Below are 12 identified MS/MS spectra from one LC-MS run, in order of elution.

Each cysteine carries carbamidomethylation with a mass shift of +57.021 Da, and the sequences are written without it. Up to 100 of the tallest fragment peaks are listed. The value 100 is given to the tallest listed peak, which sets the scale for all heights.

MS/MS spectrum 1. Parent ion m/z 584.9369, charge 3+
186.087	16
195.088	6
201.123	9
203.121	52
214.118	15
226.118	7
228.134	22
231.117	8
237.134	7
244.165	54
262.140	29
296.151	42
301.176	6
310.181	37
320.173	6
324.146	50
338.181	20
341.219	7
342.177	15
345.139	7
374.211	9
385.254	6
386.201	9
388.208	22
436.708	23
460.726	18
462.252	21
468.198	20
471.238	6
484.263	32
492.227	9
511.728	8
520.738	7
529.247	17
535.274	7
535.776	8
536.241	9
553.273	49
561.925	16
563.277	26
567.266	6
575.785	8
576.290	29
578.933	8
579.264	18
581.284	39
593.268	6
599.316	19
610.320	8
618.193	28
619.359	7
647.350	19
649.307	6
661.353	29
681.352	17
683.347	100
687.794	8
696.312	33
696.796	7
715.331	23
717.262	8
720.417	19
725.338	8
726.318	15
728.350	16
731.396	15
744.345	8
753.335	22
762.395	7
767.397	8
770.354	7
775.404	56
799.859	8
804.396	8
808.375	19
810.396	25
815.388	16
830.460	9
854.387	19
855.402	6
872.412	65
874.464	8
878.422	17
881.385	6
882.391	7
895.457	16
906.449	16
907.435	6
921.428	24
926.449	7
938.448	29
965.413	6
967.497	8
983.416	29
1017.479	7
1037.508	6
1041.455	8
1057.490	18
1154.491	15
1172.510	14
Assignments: 262.140 y2 | 296.151 a2 | 320.173 internal HTV-H2O | 324.146 b2 | 338.181 internal HTV | 436.708 y8 2+ | 462.252 y4 | 468.198 b4 | 492.227 y9-NH3 2+ | 520.738 y10-NH3 2+ | 529.247 y10 2+ | 563.277 b5-H2O | 578.933 precursor-H2O 3+ | 579.264 precursor-NH3 3+ | 581.284 b5 | 599.316 y5 | 687.794 b13-H2O 2+ | 696.312 b6 | 696.796 b13 2+ | 715.331 y14 2+ | 725.338 a7 | 728.350 y6 | 753.335 b7 | 799.859 y15-NH3 2+ | 808.375 y15 2+ | 815.388 y7 | 854.387 y8-H2O | 872.412 y8 | 881.385 b8 | 1057.490 y10 | 1154.491 b11 | 1172.510 y11
Best candidate: HWGSLDGQGSEHTVDK
ID confidence: high, 99%

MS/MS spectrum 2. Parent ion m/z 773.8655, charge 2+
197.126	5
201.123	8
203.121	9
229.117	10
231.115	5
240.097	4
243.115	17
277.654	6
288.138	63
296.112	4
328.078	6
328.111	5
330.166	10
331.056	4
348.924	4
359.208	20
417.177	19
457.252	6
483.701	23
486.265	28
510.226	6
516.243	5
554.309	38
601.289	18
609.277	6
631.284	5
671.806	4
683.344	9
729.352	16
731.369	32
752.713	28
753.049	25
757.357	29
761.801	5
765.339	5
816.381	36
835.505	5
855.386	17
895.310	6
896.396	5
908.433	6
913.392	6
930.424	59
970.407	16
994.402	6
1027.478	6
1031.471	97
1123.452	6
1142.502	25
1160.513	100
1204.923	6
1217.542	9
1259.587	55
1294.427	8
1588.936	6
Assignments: 197.126 internal PV | 201.123 internal VE-CO | 203.121 internal MV-CO | 229.117 internal VE | 231.115 internal MV | 288.138 b3 | 330.166 y3 | 417.177 internal GMVE | 486.265 y4 | 516.243 b5 | 601.289 y5 | 609.277 b11 2+ | 729.352 y6 | 765.339 precursor-NH3 2+ | 816.381 y7 | 913.392 y8-NH3 | 930.424 y8 | 1031.471 y9 | 1142.502 y10-H2O | 1160.513 y10 | 1217.542 b11 | 1259.587 y11
Best candidate: VGMVETNSQDRPVD
ID confidence: high, 99%

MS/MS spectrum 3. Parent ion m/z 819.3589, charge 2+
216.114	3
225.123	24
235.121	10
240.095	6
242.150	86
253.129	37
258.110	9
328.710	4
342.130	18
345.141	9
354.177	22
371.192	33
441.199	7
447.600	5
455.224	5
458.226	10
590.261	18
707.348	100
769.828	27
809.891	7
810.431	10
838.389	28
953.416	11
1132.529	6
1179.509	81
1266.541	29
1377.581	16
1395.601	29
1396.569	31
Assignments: 225.123 b2-NH3 | 235.121 y2-H2O | 242.150 b2 | 253.129 y2 | 258.110 internal QE | 342.130 internal PED | 345.141 internal QES | 354.177 y3 | 371.192 b3 | 441.199 b4-NH3 | 455.224 internal PAGQT | 458.226 b4 | 590.261 y11 2+ | 707.348 y7 | 838.389 y8 | 953.416 y9 | 1179.509 y11 | 1266.541 y12 | 1377.581 y13-H2O
Best candidate: LQESPEDMPAGQTPH selected as M+1
ID confidence: fairly high, 90%

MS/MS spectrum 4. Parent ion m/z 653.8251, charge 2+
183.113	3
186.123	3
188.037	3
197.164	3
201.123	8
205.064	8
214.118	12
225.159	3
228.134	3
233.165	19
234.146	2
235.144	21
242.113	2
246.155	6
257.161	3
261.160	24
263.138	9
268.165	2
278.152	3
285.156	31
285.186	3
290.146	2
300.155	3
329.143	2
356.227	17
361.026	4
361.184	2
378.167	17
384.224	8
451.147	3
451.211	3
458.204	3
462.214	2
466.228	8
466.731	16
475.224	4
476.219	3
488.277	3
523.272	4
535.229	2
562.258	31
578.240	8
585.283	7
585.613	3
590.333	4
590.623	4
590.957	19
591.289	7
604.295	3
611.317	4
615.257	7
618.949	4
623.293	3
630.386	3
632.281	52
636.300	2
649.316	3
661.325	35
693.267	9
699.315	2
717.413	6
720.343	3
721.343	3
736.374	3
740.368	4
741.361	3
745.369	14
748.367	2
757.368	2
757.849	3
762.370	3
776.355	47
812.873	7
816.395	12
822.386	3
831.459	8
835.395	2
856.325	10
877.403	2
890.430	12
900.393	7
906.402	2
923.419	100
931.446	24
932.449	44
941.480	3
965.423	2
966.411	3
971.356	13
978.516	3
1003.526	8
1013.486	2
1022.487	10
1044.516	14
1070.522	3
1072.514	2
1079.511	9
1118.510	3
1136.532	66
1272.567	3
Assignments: 214.118 internal VGG | 228.134 b3 | 257.161 a4 | 285.156 b4 | 290.146 y2 | 356.227 a5 | 361.184 y3 | 384.224 b5 | 458.204 y4-NH3 | 462.214 y8 2+ | 475.224 y4 | 562.258 y5 | 661.325 y6 | 776.355 y7 | 906.402 y8-NH3 | 923.419 y8 | 1022.487 y9 | 1079.511 y10 | 1136.532 y11
Best candidate: AVGGVFDVSNADR
ID confidence: high, 99%

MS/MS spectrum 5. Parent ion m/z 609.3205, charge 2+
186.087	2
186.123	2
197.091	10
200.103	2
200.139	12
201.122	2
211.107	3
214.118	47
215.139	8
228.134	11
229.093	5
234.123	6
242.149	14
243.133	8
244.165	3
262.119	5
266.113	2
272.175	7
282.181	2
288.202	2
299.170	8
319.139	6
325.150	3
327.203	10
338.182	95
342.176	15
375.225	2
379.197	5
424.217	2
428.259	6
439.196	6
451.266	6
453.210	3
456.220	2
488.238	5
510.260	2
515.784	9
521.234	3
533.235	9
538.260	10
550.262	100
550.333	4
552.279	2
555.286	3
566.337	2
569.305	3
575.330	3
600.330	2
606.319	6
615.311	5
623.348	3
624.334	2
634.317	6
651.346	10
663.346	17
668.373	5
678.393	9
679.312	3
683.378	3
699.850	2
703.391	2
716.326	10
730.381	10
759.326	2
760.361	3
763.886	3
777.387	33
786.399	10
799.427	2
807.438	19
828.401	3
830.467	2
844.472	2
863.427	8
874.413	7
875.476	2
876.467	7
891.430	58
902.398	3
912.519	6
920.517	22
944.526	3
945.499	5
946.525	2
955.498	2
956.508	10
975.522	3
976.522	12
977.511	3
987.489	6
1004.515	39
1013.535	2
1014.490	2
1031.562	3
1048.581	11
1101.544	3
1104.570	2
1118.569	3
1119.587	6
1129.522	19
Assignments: 186.123 a2 | 197.091 b2-NH3 | 200.139 internal NL-CO | 214.118 b2 | 228.134 internal NL | 229.093 internal NN | 327.203 b3 | 338.182 y2 | 342.176 internal NLN | 424.217 b4-NH3 | 453.210 y3 | 456.220 internal NLNN | 533.235 y4-NH3 | 538.260 b5-NH3 | 550.262 y4 | 555.286 b5 | 651.346 b6-NH3 | 663.346 y5 | 668.373 b6 | 760.361 y6-NH3 | 777.387 y6 | 863.427 b8-NH3 | 874.413 y7-NH3 | 891.430 y7 | 987.489 y8-NH3 | 1004.515 y8 | 1118.569 y9
Best candidate: VNLNNIPDYR
ID confidence: high, 99%

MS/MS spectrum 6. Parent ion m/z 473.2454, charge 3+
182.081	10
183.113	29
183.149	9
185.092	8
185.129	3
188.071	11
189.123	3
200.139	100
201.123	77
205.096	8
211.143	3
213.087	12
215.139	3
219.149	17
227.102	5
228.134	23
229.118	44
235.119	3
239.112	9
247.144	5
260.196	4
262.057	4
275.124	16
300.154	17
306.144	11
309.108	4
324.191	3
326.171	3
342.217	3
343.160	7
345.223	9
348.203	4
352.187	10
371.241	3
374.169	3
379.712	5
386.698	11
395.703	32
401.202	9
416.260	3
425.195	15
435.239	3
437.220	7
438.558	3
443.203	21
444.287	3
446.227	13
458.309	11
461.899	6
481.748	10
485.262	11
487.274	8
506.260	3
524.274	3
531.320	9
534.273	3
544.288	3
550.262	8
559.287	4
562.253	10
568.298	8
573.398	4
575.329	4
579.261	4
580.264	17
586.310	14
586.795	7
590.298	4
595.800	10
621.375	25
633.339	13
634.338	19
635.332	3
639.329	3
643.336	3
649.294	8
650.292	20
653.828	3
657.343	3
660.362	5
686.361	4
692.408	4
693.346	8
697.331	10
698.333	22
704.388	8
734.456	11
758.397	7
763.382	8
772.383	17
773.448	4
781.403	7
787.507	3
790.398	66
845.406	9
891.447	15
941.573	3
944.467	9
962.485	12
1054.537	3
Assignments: 200.139 a2 | 205.096 y1 | 228.134 b2 | 300.154 internal DLA | 306.144 y2 | 343.160 b3 | 348.203 internal PLH | 386.698 y6-H2O 2+ | 395.703 y6 2+ | 401.202 internal DLAT | 425.195 y3-H2O | 437.220 y7-H2O 2+ | 443.203 y3 | 446.227 y7 2+ | 481.748 y8 2+ | 485.262 internal PLHH | 562.253 y4-H2O | 580.264 y4 | 586.310 internal PLHHT | 586.795 y10-H2O 2+ | 595.800 y10 2+ | 643.336 y11-H2O 2+ | 693.346 y5 | 772.383 y6-H2O | 790.398 y6 | 891.447 y7 | 944.467 y8-H2O | 962.485 y8
Best candidate: NIDLATPLHHTW
ID confidence: high, 99%

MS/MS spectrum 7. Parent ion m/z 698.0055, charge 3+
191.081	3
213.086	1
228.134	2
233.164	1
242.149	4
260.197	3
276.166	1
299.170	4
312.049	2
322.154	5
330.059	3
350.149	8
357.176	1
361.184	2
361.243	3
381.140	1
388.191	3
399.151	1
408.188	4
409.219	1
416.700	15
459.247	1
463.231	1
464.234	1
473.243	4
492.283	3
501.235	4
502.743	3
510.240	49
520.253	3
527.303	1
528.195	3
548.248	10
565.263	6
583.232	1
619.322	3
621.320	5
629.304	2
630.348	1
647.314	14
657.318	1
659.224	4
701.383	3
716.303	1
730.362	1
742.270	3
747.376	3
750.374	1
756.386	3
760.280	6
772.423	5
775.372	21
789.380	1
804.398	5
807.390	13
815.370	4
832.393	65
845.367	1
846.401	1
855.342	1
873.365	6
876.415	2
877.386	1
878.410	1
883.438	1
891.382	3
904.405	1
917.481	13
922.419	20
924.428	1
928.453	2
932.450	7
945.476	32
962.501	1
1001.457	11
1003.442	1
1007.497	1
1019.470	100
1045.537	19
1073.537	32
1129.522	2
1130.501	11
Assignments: 213.086 internal PN[Deamidated] | 228.134 internal VQ | 242.149 internal LQ | 260.197 y2 | 299.170 internal QGL | 357.176 internal EVQ | 361.243 y3 | 388.191 b6 2+ | 399.151 internal PN[Deamidated]GE | 408.188 b7-NH3 2+ | 416.700 b7 2+ | 464.234 b8-H2O 2+ | 473.243 b8 2+ | 492.283 y4 | 501.235 y9-H2O 2+ | 510.240 y9 2+ | 520.253 a4 | 528.195 internal PN[Deamidated]GEE | 548.248 b4 | 565.263 y10-H2O 2+ | 619.322 a5 | 629.304 b5-H2O | 647.314 b5 | 747.376 a6 | 750.374 y6 | 775.372 b6 | 789.380 y7-H2O | 804.398 a7 | 807.390 y7 | 815.370 b7-NH3 | 832.393 b7 | 904.405 y8-H2O | 917.481 a8 | 922.419 y8 | 928.453 b8-NH3 | 945.476 b8 | 1001.457 y9-H2O | 1019.470 y9 | 1045.537 a9 | 1073.537 b9 | 1129.522 y10-H2O | 1130.501 y10-NH3
Best candidate: DRFEVQGLQPN[Deamidated]GEEMTLK
ID confidence: high, 99%

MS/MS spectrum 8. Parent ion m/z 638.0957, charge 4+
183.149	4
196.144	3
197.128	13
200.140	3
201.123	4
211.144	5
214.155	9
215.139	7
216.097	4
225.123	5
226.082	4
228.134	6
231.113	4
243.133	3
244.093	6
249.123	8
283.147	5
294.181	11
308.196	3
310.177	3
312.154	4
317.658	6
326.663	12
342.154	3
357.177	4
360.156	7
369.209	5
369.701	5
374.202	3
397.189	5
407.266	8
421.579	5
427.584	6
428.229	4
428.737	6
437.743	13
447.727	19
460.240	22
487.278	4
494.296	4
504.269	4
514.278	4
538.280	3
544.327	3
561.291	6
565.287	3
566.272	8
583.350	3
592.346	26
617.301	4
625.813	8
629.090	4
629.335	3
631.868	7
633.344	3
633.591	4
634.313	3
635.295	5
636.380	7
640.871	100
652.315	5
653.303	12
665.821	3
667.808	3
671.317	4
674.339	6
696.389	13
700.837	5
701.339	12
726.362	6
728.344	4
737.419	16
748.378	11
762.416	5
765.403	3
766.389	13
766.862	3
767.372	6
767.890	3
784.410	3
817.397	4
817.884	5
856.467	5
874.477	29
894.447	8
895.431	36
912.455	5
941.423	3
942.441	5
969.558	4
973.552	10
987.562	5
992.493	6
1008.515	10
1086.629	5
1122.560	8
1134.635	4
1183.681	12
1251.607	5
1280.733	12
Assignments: 183.149 internal PL-CO | 200.140 internal LN-CO | 201.123 internal SI | 211.144 internal PL | 214.155 a2 | 215.139 internal IE-CO | 216.097 internal NE-CO | 225.123 b2-NH3 | 226.082 internal NE-H2O | 228.134 internal LN | 243.133 internal IE | 244.093 internal NE | 283.147 b5-H2O 2+ | 294.181 y2 | 308.196 internal PPL | 310.177 y6-NH3 2+ | 326.663 b6-H2O 2+ | 342.154 internal GFH | 357.177 internal ELN | 369.209 y7 2+ | 407.266 y3 | 427.584 y12 3+ | 428.229 b4-H2O | 428.737 y8-H2O 2+ | 437.743 y8 2+ | 447.727 b8-H2O 2+ | 487.278 y9 2+ | 494.296 y4 | 504.269 b9-H2O 2+ | 544.327 internal PPLVH | 561.291 b10-H2O 2+ | 565.287 b5-H2O | 566.272 b5-NH3 | 592.346 y11 2+ | 625.813 b11-H2O 2+ | 631.868 y12-H2O 2+ | 633.344 precursor-H2O 4+ | 633.591 precursor-NH3 4+ | 636.380 y6 | 640.871 y12 2+ | 652.315 b6-H2O | 653.303 b6-NH3 | 674.339 b12-H2O 2+ | 696.389 y13-H2O 2+ | 737.419 y7 | 762.416 y14 2+ | 765.403 b7-H2O | 766.389 b7-NH3 | 856.467 y8-H2O | 874.477 y8 | 894.447 b8-H2O | 895.431 b8-NH3 | 912.455 b8 | 973.552 y9 | 1008.515 b9-NH3 | 1086.629 y10 | 1122.560 b10-NH3 | 1183.681 y11 | 1251.607 b11-NH3 | 1280.733 y12
Best candidate: QLGFHSIELNEPPLVHTAASLFK selected as M+1
ID confidence: fairly high, 90%

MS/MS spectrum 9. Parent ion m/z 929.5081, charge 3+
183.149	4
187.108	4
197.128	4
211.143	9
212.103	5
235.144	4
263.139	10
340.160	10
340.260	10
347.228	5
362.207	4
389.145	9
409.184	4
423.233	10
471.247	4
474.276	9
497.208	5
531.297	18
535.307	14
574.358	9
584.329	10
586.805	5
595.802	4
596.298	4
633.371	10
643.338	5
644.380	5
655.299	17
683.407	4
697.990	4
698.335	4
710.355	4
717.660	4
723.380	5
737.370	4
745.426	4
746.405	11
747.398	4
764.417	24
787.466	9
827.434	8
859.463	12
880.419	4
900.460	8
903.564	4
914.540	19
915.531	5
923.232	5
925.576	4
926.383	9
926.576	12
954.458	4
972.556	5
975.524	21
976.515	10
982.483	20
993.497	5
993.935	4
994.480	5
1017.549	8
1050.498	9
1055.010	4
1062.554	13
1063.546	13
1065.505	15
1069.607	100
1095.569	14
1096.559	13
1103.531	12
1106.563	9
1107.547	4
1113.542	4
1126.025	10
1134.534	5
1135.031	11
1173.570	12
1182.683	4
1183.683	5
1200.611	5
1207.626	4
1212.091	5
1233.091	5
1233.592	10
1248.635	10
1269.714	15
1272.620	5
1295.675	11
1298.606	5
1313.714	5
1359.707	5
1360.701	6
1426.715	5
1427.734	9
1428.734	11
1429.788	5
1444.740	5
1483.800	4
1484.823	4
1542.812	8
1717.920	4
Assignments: 340.160 internal PNQ | 423.233 b4 | 474.276 y4 | 531.297 y5 | 535.307 y10 2+ | 586.805 b11-H2O 2+ | 595.802 b11 2+ | 596.298 b11 2+ M+1 | 633.371 b6 | 643.338 b12-H2O 2+ | 644.380 y6 | 745.426 y7 | 746.405 b7-H2O | 764.417 b7 | 859.463 y8 | 972.556 y9 | 975.524 b9 | 1063.546 b20-NH3 2+ | 1069.607 y10 | 1173.570 b11-NH3 | 1182.683 y11 | 1183.683 y11 M+1 | 1269.714 y12 | 1483.800 y14 | 1717.920 b16
Best candidate: AIHTPLMPNQSIDVSLPLNTLGPVMK
ID confidence: high, 99%

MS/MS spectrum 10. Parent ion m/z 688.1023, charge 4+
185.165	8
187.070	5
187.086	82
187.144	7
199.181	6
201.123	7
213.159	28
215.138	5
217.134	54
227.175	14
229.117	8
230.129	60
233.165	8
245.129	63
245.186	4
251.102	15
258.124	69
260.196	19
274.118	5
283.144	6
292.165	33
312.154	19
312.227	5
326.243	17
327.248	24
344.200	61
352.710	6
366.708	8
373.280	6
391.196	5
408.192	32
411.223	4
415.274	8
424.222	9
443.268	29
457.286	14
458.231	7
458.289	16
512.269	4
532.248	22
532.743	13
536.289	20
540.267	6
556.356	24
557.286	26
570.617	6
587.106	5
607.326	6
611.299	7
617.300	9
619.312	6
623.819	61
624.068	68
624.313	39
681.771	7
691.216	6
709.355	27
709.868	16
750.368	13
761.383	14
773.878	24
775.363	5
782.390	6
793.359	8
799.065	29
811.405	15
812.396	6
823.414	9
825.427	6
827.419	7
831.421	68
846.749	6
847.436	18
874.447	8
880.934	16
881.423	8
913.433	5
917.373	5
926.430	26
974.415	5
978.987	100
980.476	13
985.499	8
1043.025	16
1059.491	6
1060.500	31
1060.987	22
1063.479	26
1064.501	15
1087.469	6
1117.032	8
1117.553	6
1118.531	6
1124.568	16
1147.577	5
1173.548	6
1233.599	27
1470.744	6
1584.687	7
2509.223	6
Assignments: 187.144 y3 2+ | 230.129 a2 | 258.124 b2 | 260.196 y2 | 312.154 internal PVD | 373.280 y3 | 408.192 internal PFY | 411.223 internal PVDV | 532.248 y8 2+ | 536.289 internal PFYK | 540.267 internal PVDVE | 611.299 internal PVDVEA | 617.300 y10 2+ | 623.819 y21 4+ | 624.068 y21 4+ M+1 | 709.355 y12 2+ | 773.878 y13 2+ | 799.065 y20 3+ | 811.405 y6 | 823.414 y14 2+ | 831.421 y21 3+ | 880.934 y15 2+ | 926.430 y7 | 978.987 y17 2+ | 1043.025 y18 2+ | 1063.479 y8 | 1124.568 y19 2+ | 1233.599 y10
Best candidate: AWPFYKPVDVEALGLHDYCDIIK
ID confidence: high, 99%

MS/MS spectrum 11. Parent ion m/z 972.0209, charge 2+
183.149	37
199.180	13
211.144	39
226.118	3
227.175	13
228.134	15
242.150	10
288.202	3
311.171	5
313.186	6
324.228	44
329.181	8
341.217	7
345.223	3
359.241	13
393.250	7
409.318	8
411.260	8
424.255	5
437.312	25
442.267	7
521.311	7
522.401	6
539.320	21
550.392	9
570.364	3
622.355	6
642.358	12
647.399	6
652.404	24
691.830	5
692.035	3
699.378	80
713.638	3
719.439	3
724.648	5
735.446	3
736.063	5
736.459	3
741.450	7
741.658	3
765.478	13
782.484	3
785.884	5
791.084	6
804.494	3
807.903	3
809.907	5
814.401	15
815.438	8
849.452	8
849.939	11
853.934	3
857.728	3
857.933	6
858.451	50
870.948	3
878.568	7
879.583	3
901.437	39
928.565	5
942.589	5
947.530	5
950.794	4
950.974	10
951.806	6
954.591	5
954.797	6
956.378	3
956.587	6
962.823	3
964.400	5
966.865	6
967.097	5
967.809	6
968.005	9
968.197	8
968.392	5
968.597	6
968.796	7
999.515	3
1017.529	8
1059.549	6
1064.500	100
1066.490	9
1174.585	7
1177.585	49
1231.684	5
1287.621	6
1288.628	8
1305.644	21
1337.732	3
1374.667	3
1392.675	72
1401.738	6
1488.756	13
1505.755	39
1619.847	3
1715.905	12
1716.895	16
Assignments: 183.149 internal LP-CO | 199.180 a2 | 211.144 internal LP | 227.175 b2 | 242.150 internal QI | 288.202 y2 | 311.171 internal LSQ-H2O | 324.228 b3 | 329.181 internal LSQ | 359.241 y3 | 409.318 a4 | 411.260 internal PILS | 437.312 b4 | 442.267 internal ILSQ | 522.401 a5 | 539.320 internal PILSQ | 550.392 b5 | 642.358 y6 | 652.404 internal PILSQI | 699.378 y7 | 814.401 y8 | 849.452 y16-H2O 2+ | 849.939 y16-NH3 2+ | 858.451 y16 2+ | 878.568 b8 | 901.437 y9 | 1064.500 y10 | 1177.585 y11 | 1287.621 y12-H2O | 1288.628 y12-H2O M+1 | 1305.644 y12 | 1374.667 y13-H2O | 1392.675 y13 | 1505.755 y14 | 1715.905 y16 | 1716.895 y16 M+1
Best candidate: LLPILSQIYSDGPGEALR selected as M+1
ID confidence: fairly high, 90%

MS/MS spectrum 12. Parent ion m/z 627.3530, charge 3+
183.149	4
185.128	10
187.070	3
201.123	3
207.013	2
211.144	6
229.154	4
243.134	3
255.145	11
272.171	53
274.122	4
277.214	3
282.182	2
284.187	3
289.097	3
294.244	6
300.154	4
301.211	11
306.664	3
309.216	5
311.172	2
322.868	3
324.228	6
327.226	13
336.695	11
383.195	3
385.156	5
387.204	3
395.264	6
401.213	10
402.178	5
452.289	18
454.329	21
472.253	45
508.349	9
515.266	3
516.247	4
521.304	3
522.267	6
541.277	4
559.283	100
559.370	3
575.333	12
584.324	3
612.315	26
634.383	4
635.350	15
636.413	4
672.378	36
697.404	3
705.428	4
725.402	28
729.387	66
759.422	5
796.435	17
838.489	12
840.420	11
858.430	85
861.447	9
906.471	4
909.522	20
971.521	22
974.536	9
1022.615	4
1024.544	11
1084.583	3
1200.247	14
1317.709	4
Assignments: 183.149 internal PL-CO | 185.128 b2 | 187.070 internal EG | 201.123 internal LS | 211.144 internal PL | 243.134 internal IE | 255.145 y2-NH3 | 272.171 y2 | 274.122 internal CL | 282.182 b3 | 289.097 internal QC | 300.154 internal IEG | 324.228 internal PLL | 387.204 internal CLI | 395.264 b4 | 401.213 y3 | 402.178 internal LQC | 452.289 internal PLLQ | 472.253 y4 | 508.349 b5 | 515.266 internal LLQC | 516.247 internal CLIE | 541.277 y5-H2O | 559.283 y5 | 612.315 internal PLLQC | 636.413 b6 | 725.402 internal PLLQCL | 729.387 y7 | 796.435 b7 | 840.420 y8-H2O | 858.430 y8 | 909.522 b8 | 971.521 y9 | 1022.615 b9 | 1084.583 y10
Best candidate: LAPLLQCLIEGLSAEPR
ID confidence: high, 99%

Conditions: Biological source: Homo sapiens. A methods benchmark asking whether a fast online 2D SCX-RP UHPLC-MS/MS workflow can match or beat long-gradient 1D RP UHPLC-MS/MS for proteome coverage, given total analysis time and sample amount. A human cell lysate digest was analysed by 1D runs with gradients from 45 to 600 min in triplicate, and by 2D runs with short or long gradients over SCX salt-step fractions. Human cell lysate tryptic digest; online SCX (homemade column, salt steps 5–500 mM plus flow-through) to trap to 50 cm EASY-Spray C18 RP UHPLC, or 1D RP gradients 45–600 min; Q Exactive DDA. The sample: material: cell lysate tryptic digest; method: 1D RP UHPLC-MS/MS, 480 min gradient. Dissociation method: HCD.